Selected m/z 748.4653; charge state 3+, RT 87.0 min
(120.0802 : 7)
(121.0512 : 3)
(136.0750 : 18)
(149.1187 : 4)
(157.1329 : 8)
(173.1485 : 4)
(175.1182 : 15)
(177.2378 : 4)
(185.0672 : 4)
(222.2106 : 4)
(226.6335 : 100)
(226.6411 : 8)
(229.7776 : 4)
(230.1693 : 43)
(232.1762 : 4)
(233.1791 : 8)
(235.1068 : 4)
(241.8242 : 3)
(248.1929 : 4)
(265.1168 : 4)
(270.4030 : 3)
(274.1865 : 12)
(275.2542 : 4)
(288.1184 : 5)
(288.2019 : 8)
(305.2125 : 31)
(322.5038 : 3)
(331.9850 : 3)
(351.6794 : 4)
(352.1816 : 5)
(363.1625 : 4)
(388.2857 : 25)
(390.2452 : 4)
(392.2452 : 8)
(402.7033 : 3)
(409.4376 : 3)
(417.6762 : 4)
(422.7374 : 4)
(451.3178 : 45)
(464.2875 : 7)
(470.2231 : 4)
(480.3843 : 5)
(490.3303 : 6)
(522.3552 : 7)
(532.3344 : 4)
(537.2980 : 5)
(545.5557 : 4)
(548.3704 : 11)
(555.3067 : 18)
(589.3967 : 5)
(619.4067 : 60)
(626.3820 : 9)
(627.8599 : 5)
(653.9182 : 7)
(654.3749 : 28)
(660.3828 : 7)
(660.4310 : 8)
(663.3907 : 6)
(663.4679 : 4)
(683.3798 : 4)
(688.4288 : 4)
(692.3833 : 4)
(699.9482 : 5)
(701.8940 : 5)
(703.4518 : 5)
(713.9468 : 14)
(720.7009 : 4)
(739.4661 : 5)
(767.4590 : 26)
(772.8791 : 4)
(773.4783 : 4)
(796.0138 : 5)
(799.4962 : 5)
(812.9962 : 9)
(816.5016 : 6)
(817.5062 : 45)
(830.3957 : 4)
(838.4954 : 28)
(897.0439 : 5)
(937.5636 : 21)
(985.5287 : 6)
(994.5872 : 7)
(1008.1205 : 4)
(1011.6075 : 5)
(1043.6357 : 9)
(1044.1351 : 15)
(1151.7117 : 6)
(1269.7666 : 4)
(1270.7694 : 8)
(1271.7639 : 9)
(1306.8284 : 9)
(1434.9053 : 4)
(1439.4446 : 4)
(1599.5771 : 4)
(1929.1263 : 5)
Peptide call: [TMTpro]-SYVLAVGK[TMTpro]PTPAK[TMTpro] (high)
Share of listed intensity explained: 45%
Backbone bonds with an ion: 11 of 12
Protein match: 2-(3-amino-3-carboxypropyl)histidine synthase subunit 2 (Dph2, Q9CR25)
Protein positions: 314-326
Fragment assignments: 619.41: y(3) | 451.32: y(1) | 817.51: y(5) | 305.21: cleaved tag | 654.37: b(3) | 838.50: b(5) | 767.46: b(4) | 937.56: b(6) | 555.31: b(2) | 136.08: imm Y | 713.95: b(8)(2+) | 626.38: a(3) | 813.00: b(10)(2+) | 1306.83: y(7) | 392.25: b(1) | 660.43: int(AVGK[TMTpro]) | 522.36: y(2) | 653.92: y(7)(2+) | 994.59: b(7) | 799.50: y(5)-H2O | 537.30: b(2)-H2O | 589.40: int(VGK[TMTpro]) | 739.47: a(4) | 703.45: y(8)(2+) | 897.04: b(12)(2+) | 688.43: int(GK[TMTpro]PT)

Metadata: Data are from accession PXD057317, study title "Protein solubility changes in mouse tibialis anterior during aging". The sample analysed here came from Mus musculus. The study examines age-related changes in protein solubility (the insoluble proteome) in mouse tibialis anterior muscle. Soluble and insoluble tissue fractions from mice of different ages were labelled with 18-plex TMT, pooled, and fractionated before LC-MS/MS. Experimental condition: material: tibialis anterior muscle; fraction: 42. The proteins had been digested by trypsin. Instrument and fragmentation method: Orbitrap Exploris 480, HCD.